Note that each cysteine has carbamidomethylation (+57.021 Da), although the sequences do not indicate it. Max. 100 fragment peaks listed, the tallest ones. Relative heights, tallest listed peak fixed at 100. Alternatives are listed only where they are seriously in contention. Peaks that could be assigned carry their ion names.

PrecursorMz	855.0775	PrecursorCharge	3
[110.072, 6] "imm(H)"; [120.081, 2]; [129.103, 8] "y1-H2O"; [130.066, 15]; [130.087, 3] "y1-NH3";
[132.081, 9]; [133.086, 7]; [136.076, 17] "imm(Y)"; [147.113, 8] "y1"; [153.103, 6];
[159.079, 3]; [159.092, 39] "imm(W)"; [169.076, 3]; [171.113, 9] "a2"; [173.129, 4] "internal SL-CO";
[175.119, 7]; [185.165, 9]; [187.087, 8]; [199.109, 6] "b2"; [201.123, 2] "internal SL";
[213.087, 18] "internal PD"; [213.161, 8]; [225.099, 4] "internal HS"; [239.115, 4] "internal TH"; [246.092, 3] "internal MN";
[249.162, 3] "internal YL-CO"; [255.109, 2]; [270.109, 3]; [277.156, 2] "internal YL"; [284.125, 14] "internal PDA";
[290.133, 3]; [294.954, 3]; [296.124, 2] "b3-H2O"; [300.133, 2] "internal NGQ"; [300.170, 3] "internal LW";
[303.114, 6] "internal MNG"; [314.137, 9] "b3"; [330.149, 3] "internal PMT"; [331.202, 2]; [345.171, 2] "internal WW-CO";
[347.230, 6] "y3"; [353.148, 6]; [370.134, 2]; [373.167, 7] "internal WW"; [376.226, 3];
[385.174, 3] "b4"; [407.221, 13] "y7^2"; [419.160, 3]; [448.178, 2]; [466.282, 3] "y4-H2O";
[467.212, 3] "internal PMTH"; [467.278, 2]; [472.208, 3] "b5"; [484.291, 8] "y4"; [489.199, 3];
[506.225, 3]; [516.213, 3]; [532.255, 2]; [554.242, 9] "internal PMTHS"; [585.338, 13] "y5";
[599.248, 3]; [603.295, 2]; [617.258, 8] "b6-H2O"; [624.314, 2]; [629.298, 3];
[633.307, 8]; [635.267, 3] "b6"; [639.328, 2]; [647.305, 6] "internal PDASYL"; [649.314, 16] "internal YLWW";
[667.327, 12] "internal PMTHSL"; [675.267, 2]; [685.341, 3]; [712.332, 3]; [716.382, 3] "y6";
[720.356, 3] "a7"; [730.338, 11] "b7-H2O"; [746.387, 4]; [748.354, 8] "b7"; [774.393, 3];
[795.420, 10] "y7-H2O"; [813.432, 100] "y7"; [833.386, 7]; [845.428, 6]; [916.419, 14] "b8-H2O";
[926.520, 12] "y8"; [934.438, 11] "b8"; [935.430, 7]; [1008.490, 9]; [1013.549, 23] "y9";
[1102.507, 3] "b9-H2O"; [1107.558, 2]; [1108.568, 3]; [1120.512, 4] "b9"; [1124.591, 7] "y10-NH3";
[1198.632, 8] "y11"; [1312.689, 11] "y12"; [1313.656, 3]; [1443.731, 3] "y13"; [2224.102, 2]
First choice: TPDASYLWWMNGQSLPMTHSLK
Posterior probability: 99%
PTMs: none | Elemental formula: C116H171N29O33S2 | Calculated mass: 2562.2036 Da | Precursor mass error: +2.8 ppm | Share of listed intensity explained: 73% | Bonds covered: 18 of 21 | Species: Homo sapiens | Neutral mass: 2562.211 Da

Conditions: organism=Homo sapiens. MS2 fragmentation method: HCD.